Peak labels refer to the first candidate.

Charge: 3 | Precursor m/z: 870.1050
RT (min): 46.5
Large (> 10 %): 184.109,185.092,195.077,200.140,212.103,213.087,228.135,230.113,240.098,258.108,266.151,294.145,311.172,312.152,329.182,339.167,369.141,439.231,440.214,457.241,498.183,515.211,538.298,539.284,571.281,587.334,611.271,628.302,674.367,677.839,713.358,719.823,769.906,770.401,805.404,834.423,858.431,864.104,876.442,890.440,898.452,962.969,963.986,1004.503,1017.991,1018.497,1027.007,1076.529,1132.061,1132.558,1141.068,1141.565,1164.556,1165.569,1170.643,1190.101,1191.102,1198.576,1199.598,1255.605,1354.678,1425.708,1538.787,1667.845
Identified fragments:
587.334 y5
674.367 y6
805.404 y7
876.442 y8
1004.503 y9
1141.565 y10
571.281 y10^2
1198.576 y11
1255.605 y12
628.302 y12^2
1354.678 y13
677.839 y13^2
1425.708 y14
713.358 y14^2
1538.787 y15
769.906 y15^2
1667.845 y16
834.423 y16^2
898.452 y17^2
962.969 y18^2
1027.007 y19^2
1076.529 y20^2
1190.101 y22^2
230.113 b2
329.182 b3
457.241 b4
858.431 y8-H2O
1017.991 y19-H2O^2
1018.497 y19-NH3^2
1132.061 y21-NH3^2
212.103 b2-H2O
213.087 b2-NH3
311.172 b3-H2O
312.152 b3-NH3
439.231 b4-H2O
440.214 b4-NH3
538.298 b5-H2O
539.284 b5-NH3
864.104 precursor-H2O^3
185.092 SP internal
200.140 VQ-CO internal
228.135 VQ internal
240.098 QE-H2O internal
258.108 QE internal
515.211 QEQE internal
770.401 y15^2 M+1
1132.558 y21-NH3^2 M+1
ID: QTVQVQEQELAVGGHQAMSPIMAR
ID confidence: 0.99
Alternative assignments: none close
Mods: none; Backbone bonds with an ion: 18 of 23; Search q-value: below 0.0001; Observed mass: 2607.293 Da

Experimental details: Digested with trypsin. Fragmentation = HCD.